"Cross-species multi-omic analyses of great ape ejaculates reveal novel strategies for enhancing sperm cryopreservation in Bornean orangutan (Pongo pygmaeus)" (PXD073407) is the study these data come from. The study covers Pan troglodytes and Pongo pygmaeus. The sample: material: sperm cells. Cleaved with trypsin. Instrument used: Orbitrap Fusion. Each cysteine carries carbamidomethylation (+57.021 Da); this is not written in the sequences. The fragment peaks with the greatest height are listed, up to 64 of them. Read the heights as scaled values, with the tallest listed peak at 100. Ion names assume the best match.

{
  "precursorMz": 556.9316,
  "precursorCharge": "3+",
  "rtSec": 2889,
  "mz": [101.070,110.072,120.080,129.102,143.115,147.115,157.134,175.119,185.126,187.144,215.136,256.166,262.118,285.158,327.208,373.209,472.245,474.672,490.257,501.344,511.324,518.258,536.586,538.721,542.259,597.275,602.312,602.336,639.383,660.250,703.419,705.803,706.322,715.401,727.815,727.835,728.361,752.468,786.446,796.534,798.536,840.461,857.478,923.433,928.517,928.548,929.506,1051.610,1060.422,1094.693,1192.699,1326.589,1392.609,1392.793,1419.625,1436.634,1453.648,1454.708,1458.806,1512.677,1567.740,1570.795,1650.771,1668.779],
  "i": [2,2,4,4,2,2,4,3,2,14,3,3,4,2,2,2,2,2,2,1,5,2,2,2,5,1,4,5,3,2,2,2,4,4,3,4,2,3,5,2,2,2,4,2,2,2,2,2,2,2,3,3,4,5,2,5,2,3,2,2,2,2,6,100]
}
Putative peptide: unknown